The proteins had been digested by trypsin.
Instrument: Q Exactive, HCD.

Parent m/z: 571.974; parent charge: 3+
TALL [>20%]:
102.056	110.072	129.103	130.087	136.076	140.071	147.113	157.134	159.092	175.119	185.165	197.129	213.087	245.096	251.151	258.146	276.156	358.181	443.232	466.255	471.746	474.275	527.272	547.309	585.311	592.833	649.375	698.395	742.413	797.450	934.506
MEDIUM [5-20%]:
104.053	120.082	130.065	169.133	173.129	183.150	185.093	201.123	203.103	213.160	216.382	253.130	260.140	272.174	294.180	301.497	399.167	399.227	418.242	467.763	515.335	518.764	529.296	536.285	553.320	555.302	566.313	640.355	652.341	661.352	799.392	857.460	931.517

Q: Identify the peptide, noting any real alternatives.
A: ETWILHHHIATVEK (confident)

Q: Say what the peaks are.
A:
a1: 102.056
immonium H: 110.072
y1-H2O: 129.103
y1-NH3: 130.087
y1: 147.113
immonium W: 159.092
internal-TV-CO: 173.129
internal-TV: 201.123
a2: 203.103
b2-H2O: 213.087
internal-LH: 251.151
y2-H2O: 258.146
y2: 276.156
b3-H2O: 399.167
y7(2+): 399.227
y8(2+): 467.763
b8-H2O(2+): 518.764
y5-H2O: 529.296
y9(2+): 536.285
y5: 547.309
y10(2+): 592.833
y11-H2O(2+): 640.355
y11(2+): 649.375
b11-H2O(2+): 661.352
y12(2+): 742.413
y7: 797.450
precursor(2+): 857.460
y8: 934.506